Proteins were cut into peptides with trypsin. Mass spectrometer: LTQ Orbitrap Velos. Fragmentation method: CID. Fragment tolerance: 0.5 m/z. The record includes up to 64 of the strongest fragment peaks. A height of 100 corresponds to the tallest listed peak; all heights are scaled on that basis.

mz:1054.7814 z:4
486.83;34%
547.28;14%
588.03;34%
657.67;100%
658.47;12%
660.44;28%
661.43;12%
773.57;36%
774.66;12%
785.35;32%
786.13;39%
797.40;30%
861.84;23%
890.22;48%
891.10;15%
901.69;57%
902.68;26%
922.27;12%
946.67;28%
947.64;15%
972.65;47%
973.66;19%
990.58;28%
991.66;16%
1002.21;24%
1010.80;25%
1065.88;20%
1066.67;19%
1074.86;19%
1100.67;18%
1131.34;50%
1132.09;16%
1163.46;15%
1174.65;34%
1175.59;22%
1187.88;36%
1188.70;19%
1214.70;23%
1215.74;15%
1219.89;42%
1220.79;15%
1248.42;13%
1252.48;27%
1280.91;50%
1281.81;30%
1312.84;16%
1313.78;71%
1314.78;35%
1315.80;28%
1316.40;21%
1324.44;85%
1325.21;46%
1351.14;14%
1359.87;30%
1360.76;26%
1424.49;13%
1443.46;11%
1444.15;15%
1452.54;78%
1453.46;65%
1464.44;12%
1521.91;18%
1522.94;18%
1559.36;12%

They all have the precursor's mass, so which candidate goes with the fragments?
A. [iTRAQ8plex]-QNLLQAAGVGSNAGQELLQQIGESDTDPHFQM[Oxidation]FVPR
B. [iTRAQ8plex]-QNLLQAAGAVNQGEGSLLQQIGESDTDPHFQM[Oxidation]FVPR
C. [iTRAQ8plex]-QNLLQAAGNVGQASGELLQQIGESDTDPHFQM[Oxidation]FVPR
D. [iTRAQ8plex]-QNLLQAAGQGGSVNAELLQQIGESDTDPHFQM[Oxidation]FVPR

C: [iTRAQ8plex]-QNLLQAAGNVGQASGELLQQIGESDTDPHFQM[Oxidation]FVPR. Matched b and y ions per candidate: 17 for A, 17 for B, 22 for C and 16 for D.

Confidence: 98%
Fragment annotation: 1174.65 [y9]; 588.03 [y9 2+]; 890.22 [y15 2+]; 946.67 [y16 2+]; 1010.80 [y17 2+]; 1074.86 [y18 2+]; 1131.34 [y19 2+]; 1187.88 [y20 2+]; 1252.48 [y21 2+]; 1280.91 [y22 2+]; 1324.44 [y23 2+]; 1359.87 [y24 2+]; 1452.54 [y26 2+]; 547.28 [b2]; 660.44 [b3]; 773.57 [b4]; 901.69 [b5]; 972.65 [b6]; 1100.67 [b8]; 1214.70 [b9]; 1313.78 [b10]; 1163.46 [b20 2+]; 1219.89 [b21 2+]; 1248.42 [b22 2+]; 1312.84 [b23 2+]; 1464.44 [b26 2+]; 1521.91 [b27 2+]; 661.43 [b3 iso1]; 774.66 [b4 iso1]; 902.68 [b5 iso1]; 973.66 [b6 iso1]; 1175.59 [y9 iso1]; 1215.74 [b9 iso1]; 1314.78 [b10 iso1]